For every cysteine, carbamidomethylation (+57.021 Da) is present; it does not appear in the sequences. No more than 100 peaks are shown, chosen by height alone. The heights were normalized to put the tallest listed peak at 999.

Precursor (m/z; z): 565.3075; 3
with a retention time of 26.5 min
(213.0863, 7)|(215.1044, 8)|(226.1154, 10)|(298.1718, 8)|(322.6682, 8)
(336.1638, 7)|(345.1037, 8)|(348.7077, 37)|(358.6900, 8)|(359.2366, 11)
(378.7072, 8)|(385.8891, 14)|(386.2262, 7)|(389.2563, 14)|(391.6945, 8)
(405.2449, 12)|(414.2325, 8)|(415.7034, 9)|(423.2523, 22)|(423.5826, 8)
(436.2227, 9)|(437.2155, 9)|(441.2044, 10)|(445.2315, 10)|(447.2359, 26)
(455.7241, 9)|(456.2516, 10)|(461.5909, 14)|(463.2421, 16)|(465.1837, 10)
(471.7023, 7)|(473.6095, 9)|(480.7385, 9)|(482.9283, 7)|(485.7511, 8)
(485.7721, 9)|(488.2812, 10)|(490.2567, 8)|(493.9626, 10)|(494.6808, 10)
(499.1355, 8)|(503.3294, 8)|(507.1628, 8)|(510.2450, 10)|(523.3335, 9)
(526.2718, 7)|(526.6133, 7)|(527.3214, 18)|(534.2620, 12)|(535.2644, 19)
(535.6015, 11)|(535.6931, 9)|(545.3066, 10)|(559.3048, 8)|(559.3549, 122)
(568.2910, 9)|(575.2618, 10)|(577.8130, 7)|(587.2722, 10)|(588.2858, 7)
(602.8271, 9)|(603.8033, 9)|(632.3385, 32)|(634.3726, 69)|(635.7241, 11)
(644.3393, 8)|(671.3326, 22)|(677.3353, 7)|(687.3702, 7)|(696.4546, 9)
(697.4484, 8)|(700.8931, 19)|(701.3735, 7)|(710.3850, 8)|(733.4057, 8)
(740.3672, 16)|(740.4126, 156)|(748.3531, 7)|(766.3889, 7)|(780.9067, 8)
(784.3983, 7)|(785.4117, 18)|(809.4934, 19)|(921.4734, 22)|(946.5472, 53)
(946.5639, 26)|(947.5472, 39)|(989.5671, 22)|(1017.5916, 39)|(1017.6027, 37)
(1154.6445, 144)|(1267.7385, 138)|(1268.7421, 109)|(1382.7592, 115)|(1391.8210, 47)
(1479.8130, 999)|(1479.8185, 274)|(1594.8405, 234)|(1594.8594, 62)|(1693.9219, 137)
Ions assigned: 389.2563 [y3], 559.3549 [y5], 348.7077 [y6++], 809.4934 [y7], 405.2449 [y7++], 946.5639 [y8], 1017.5916 [y9], 1154.6445 [y10], 1267.7385 [y11], 634.3726 [y11++], 1382.7592 [y12], 461.5909 [y12+++], 1479.8185 [y13], 740.4126 [y13++], 1594.8405 [y14], 215.1044 [b2], 677.3353 [b6], 748.3531 [b7], 568.2910 [b10++], 644.3393 [b12-H2O++], 559.3048 [p-H2O+++], 213.0863 [DP internal], 437.2155 [DLHA internal], 445.2315 [HLHG internal], 534.2620 [PDLHA internal], 1268.7421 [y11 isotope]
Suggested sequence: VDPDLHAHLHGLITR - 0.99
Mods: none
Matched intensity: 43%
Bond coverage: 11 of 14
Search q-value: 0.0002
Taxon: Caulobacter vibrioides
Neutral mass: 1692.901 Da

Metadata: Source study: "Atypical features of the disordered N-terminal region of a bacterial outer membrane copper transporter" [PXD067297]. The sample was prepared from Caulobacter vibrioides NA1000. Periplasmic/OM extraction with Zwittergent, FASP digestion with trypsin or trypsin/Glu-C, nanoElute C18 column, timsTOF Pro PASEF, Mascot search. Recorded for this sample: strain: NA1000; medium: PYE. The sample was digested using trypsin. What were the spectra measured on? timsTOF Pro.